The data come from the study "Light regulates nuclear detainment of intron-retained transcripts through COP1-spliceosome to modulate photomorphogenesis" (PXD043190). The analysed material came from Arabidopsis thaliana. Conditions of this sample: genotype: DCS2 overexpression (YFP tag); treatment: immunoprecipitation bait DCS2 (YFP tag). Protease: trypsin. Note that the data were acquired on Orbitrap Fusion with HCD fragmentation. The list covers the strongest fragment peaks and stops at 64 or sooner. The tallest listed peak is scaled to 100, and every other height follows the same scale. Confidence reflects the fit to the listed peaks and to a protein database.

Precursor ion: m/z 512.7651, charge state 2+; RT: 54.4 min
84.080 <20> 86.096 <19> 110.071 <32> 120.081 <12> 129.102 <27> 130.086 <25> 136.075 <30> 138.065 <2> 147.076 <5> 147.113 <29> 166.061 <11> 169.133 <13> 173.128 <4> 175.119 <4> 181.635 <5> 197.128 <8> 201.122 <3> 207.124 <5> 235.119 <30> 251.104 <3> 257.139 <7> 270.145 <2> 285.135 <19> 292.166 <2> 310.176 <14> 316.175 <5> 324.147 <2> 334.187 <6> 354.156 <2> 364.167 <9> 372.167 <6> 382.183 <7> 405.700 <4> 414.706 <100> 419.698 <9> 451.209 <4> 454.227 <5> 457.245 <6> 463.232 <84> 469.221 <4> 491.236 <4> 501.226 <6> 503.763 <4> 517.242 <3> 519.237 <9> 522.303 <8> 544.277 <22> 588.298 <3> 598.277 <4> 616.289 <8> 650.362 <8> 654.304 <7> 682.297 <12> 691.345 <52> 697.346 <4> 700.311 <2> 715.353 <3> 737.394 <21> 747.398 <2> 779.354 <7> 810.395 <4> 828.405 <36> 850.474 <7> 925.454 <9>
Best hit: VPHFSFYK
Certainty: 0.99
Also possible: none in contention
Precursor mass error: -2.1 ppm | Explained intensity: 79% | Backbone bonds with an ion: 7 of 7
Assigned peaks: immonium K-NH3 at 84.080 | immonium H at 110.071 | immonium F at 120.081 | y1-H2O at 129.102 | y1-NH3 at 130.086 | immonium Y at 136.075 | y1 at 147.113 | a2 at 169.133 | b2 at 197.128 | internal-PH-CO at 207.124 | internal-PH at 235.119 | internal-HF-CO at 257.139 | internal-HF at 285.135 | y2-H2O at 292.166 | y2 at 310.176 | b3-H2O at 316.175 | b3 at 334.187 | internal-HFS-H2O at 354.156 | internal-HFS at 372.167 | y6-H2O++ at 405.700 | y6++ at 414.706 | y7-H2O++ at 454.227 | y3 at 457.245 | y7++ at 463.232 | internal-PHFS at 469.221 | precursor-H2O++ at 503.763 | internal-HFSF at 519.237 | y4 at 544.277 | internal-PHFSF at 616.289 | y5 at 691.345 | b6-H2O at 697.346 | b6 at 715.353 | internal-PHFSFY at 779.354 | y6-H2O at 810.395 | y6 at 828.405 | y7 at 925.454